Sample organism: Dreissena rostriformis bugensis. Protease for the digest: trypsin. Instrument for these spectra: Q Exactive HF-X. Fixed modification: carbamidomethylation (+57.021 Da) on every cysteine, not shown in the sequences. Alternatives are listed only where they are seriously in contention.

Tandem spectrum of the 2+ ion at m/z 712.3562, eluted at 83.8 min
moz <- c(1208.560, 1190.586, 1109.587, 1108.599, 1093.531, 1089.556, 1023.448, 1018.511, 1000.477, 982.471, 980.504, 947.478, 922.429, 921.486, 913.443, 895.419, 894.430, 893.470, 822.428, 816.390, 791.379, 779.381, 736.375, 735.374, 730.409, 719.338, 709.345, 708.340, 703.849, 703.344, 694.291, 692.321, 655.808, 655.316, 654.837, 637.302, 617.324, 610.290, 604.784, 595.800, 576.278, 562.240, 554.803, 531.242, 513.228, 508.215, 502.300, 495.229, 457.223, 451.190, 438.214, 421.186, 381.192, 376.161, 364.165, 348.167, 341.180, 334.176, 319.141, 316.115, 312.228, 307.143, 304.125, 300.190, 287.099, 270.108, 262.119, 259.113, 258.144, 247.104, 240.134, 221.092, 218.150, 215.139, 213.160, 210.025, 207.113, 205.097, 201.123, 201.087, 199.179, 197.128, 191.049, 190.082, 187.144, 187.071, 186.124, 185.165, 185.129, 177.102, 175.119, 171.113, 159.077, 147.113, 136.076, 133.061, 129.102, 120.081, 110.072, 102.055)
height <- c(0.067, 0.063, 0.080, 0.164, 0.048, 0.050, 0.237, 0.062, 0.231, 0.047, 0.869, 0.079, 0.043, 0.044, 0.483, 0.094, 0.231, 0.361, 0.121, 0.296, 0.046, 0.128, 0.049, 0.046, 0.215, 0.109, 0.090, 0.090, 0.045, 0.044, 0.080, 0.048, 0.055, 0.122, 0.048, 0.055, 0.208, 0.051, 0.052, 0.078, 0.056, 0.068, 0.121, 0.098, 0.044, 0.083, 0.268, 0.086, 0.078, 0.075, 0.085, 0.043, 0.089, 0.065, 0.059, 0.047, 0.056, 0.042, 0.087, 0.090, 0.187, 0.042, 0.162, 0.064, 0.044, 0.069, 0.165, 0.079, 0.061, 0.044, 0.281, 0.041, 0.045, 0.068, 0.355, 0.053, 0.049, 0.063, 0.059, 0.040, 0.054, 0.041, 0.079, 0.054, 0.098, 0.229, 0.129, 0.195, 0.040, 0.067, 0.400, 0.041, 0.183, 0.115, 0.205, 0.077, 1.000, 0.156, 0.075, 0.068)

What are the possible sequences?
- DAEKSYIDLVDR (near certain, 99%)

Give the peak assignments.
mz,ion
102.055,immonium E
136.076,immonium Y
159.077,a2
175.119,y1
187.071,b2
316.115,b3
502.300,y4
513.228,b5-H2O
531.242,b5
554.803,y9++
617.324,y5
654.837,y11++
703.344,p-H2O++
703.849,p-NH3++
730.409,y6
893.470,y7
980.504,y8
1108.599,y9

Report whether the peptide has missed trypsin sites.
The missed-cleavage count is 1, with no cut after K4.